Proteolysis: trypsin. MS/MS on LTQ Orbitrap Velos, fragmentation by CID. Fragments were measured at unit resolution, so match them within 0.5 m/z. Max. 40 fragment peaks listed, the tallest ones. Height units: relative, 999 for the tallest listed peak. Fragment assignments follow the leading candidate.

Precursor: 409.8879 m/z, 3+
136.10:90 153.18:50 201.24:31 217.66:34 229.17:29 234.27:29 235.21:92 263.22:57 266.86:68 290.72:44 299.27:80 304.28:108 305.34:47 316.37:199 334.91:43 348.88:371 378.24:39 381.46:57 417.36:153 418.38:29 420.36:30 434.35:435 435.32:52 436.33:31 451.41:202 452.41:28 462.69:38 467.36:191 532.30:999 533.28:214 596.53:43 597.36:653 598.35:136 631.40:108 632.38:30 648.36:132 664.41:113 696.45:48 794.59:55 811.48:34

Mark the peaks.
136.10 -> Y immonium | 266.86 -> y4(2+) | 299.27 -> b2(2+) | 304.28 -> y2 | 316.37 -> y5(2+) | 348.88 -> b3(2+) | 417.36 -> y3 | 418.38 -> y3 iso1 | 434.35 -> b1 | 435.32 -> b1 iso1 | 532.30 -> y4 | 533.28 -> y4 iso1 | 597.36 -> b2 | 598.35 -> b2 iso1 | 631.40 -> y5 | 632.38 -> y5 iso1 | 696.45 -> b3 | 794.59 -> y6 | 811.48 -> b4

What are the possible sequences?
[iTRAQ8plex]-EYVDLER (99%)

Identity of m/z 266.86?
m/z: 266.86 | Ion: y4(2+) | Description: the last 4 residues (DLER), charge 2+